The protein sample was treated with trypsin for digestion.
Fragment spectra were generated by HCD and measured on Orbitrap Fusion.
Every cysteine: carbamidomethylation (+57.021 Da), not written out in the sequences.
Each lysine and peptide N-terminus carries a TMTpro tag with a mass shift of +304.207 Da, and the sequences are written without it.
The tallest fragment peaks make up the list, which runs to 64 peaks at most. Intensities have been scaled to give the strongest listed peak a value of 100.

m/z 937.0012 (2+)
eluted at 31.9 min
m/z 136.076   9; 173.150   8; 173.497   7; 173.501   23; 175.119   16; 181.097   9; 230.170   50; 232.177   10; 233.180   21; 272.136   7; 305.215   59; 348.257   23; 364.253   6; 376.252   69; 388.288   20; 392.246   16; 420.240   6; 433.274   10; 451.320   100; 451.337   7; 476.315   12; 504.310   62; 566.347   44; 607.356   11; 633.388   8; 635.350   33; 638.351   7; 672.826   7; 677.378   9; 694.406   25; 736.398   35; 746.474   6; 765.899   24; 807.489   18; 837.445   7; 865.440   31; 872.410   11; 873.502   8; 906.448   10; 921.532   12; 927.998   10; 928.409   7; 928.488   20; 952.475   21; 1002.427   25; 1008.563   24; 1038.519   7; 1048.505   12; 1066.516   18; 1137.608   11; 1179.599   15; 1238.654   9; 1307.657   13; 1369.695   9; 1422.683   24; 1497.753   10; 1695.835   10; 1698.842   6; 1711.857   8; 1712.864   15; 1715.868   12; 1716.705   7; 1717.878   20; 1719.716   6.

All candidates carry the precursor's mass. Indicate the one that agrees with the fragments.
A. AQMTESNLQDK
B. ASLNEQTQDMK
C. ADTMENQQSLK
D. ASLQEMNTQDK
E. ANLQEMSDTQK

AQMTESNLQDK, listed as A.

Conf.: 0.99
Peak annotations: 451.320 y1 +K; 566.347 y2 +D; 694.406 y3 +Q; 807.489 y4 +L; 921.532 y5 +N; 1008.563 y6 +S; 1137.608 y7 +E; 1238.654 y8 +T; 1369.695 y9 +M; 1497.753 y10 +Q; 376.252 b1 +A; 504.310 b2 +Q; 635.350 b3 +M; 736.398 b4 +T; 865.440 b5 +E; 952.475 b6 +S; 1066.516 b7 +N; 1179.599 b8 +L; 1307.657 b9 +Q; 1422.683 b10 +D; 677.378 y3-NH3; 1048.505 b7-H2O; 348.257 a1; 476.315 a2; 607.356 a3; 837.445 a5; 1038.519 a7; 927.998 prec-H2O^2; 928.488 prec-NH3^2; 305.215 tag ion